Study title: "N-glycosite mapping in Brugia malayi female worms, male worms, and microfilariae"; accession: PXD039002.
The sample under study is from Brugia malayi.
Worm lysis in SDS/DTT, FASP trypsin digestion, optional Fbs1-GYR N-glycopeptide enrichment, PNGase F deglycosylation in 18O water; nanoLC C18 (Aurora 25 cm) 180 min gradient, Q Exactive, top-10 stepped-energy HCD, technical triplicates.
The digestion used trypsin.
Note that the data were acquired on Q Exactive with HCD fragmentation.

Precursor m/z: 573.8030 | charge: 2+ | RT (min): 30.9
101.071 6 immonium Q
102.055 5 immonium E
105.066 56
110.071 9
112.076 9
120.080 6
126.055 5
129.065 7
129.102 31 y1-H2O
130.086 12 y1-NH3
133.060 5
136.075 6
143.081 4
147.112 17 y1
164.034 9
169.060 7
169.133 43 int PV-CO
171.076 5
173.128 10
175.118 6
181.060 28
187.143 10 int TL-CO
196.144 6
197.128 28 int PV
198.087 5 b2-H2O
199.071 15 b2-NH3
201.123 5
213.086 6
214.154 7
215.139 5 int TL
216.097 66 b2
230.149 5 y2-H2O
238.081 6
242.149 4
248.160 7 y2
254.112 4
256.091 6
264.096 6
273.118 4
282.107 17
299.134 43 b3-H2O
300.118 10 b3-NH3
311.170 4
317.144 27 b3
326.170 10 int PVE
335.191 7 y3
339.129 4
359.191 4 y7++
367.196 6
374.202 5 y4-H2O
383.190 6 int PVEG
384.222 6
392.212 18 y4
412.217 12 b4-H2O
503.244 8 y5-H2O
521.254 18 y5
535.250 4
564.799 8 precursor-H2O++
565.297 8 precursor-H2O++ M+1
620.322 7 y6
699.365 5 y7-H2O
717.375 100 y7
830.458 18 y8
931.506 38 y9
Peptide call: SQTLPVEGSTK (99%)
Elemental formula: C48H83N13O19
Monoisotopic mass: 1145.5928 Da
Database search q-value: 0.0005
Measured neutral mass: 1145.591 Da